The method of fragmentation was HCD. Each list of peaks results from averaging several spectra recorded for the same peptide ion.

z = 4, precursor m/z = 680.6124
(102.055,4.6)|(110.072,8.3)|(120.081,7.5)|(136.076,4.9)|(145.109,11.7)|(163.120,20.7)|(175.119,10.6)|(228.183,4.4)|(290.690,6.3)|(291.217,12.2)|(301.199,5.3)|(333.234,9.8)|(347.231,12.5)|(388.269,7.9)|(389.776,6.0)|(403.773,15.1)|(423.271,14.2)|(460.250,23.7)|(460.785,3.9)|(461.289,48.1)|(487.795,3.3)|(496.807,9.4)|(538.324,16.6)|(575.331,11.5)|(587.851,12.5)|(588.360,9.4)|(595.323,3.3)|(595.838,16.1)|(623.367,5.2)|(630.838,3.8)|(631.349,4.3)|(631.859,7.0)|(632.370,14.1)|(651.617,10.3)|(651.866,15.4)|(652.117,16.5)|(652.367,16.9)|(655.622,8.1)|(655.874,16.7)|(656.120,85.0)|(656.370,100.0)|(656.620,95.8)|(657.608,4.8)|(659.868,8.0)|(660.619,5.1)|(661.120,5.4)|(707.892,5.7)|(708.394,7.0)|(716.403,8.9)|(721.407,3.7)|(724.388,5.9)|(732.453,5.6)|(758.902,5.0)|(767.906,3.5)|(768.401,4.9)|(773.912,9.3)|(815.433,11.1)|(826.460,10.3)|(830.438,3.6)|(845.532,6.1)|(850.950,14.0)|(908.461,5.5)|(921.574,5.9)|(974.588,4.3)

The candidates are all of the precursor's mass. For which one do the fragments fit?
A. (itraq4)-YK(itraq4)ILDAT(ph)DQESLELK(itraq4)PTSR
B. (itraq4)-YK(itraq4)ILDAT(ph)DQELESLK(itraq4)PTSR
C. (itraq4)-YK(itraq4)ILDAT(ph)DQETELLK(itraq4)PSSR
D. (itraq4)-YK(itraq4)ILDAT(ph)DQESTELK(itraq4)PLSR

A, namely (itraq4)-YK(itraq4)ILDAT(ph)DQESLELK(itraq4)PTSR.

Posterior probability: 99%
Peak identities: 175.119 [y1], 460.250 [y4], 732.453 [y5], 845.532 [y6], 423.271 [y6++], 974.588 [y7], 487.795 [y7++], 587.851 [y9++], 652.367 [y10++], 716.403 [y11++], 773.912 [y12++], 290.690 [b2++], 347.231 [b3++], 403.773 [b4++], 921.574 [b5], 461.289 [b5++], 496.807 [b6++], 707.892 [y11-NH3++], 815.433 [y13-H3PO4++], 850.950 [y14-H3PO4++], 908.461 [y15-H3PO4++], 538.324 [b7-H3PO4++], 595.838 [b8-H3PO4++], 659.868 [b9-H3PO4++], 724.388 [b10-H3PO4++], 767.906 [b11-H3PO4++], 656.120 [prec-H3PO4++++], 102.055 [imm E], 136.076 [imm Y], 145.109 [cleaved tag], 588.360 [y9++ 13C], 656.370 [prec-H3PO4++++ 13C], 656.620 [prec-H3PO4++++ 13C2], 708.394 [y11-NH3++ 13C], 768.401 [b11-H3PO4++ 13C]